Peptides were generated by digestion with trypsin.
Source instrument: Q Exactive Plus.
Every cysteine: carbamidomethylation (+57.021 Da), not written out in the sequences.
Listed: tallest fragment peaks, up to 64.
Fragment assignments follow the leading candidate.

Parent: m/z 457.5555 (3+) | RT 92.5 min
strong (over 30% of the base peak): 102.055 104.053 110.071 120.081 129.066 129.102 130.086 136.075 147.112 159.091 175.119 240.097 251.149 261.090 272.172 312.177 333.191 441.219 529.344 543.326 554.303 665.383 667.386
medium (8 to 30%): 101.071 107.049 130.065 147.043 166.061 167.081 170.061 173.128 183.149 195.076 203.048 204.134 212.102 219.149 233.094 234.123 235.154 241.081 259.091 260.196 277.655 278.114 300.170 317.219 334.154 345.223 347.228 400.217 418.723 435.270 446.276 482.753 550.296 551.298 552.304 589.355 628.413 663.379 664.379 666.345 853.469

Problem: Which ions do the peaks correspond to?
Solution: {"101.071": "immonium Q", "102.055": "a1", "104.053": "immonium M", "110.071": "immonium H", "159.091": "immonium W", "175.119": "y1", "240.097": "b2-H2O", "241.081": "b2-NH3", "277.655": "y4 2+", "312.177": "y2", "418.723": "y6-NH3 2+", "441.219": "y3", "482.753": "y7-H2O 2+", "554.303": "y4", "667.386": "y5", "853.469": "y6"}

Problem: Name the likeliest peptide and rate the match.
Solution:
* EQMEWLIEHR | 99%

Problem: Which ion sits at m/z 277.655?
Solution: The ion y4 2+ gives the peak at m/z 277.655; it corresponds to the last 4 residues (IEHR), charge 2+.

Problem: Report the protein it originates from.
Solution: Cullin-5 (Cul5, Q9D5V5), residues 755 to 764.